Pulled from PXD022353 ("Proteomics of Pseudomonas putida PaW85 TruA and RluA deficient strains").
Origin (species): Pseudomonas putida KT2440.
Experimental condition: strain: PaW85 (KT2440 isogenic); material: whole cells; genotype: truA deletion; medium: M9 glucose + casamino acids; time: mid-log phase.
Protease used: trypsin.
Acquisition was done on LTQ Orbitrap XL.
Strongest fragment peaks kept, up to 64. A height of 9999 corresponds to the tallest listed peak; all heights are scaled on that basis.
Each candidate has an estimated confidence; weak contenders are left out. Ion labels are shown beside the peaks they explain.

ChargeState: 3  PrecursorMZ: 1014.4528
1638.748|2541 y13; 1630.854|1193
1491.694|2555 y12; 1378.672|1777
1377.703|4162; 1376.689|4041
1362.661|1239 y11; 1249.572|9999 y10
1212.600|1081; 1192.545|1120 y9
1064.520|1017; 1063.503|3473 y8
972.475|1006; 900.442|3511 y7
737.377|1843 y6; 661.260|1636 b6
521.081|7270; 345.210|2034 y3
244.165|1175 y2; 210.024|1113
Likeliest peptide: AC[+57.0215]EQTATAGDAQAQFELGEYYYTQTPK (confidence 90%)
Chemical formula: C132H193N33O48S | Error: -1.0 ppm | Cleavages seen: 11 of 26 | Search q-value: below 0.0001 | Protein match: Sel1 repeat family protein (PP_4785, Q88DN9) | Protein's organism: Pseudomonas putida | Order taken from the database: A1-A6, T7-Q14, Y22-Q24, P26-K27